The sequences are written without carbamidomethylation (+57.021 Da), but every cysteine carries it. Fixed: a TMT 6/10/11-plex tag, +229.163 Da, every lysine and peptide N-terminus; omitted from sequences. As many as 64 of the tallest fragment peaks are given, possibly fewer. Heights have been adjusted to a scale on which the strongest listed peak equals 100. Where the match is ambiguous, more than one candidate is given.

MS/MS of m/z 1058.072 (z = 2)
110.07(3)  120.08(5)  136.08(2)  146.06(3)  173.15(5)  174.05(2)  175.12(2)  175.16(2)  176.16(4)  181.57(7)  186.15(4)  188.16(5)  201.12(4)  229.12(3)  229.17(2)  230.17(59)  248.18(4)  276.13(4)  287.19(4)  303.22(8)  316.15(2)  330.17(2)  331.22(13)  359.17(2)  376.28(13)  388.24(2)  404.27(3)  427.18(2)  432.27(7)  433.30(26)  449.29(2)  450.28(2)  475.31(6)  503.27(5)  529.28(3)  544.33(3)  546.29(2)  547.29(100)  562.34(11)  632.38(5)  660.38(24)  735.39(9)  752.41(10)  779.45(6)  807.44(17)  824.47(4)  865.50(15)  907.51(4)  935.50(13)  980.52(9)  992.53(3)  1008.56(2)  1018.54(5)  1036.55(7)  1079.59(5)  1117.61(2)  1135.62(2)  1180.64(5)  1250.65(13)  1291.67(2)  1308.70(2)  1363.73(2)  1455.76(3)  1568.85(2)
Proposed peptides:
1. TTDIFQTVDLW(+3.99)EGK | 90%
Modifications: oxidation to kynurenine on W11 | Formula: C90[13C]8H153N19[15N]2O30 | Calculated monoisotopic mass: 2114.1301 Da | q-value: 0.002 | Precursor neutral mass: 2114.129 Da | Residues whose order the peaks leave open: none
Fragment matches: 376.28: y1, 433.30: y2, 562.34: y3, 752.41: y4, 865.50: y5, 980.52: y6, 1079.59: y7, 1180.64: y8, 1308.70: y9, 1455.76: y10, 1568.85: y11, 331.22: b1, 432.27: b2, 547.29: b3, 660.38: b4, 807.44: b5, 935.50: b6, 1036.55: b7, 1135.62: b8, 1250.65: b9, 1363.73: b10, 544.33: y3-18, 735.39: y4-17, 1291.67: y9-17, 529.28: b3-18, 1018.54: b7-18, 1117.61: b8-18, 303.22: a1, 404.27: a2, 632.38: a4, 779.45: a5, 907.51: a6, 1008.56: a7, 201.12: internal TV, 229.12: internal DI, 276.13: internal FQ, 316.15: internal TVD, 330.17: internal TDI, 120.08: imm. F, 230.17: tag ion

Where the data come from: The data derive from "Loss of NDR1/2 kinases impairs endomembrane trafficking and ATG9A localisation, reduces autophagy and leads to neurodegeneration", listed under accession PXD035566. The sample analysed here came from Mus musculus. Sample conditions: strain: C57BL/6J background; material: hippocampus; time: postnatal day 20; extract: total proteome (phospho-enrichment flow-through), high-pH reversed-phase fraction; tmt mix: 5 control and 5 Ndr1/2 double knockout hippocampi; fraction: high-pH fraction 4. Protease for the digest: trypsin. Spectra were recorded on Orbitrap Eclipse using HCD fragmentation.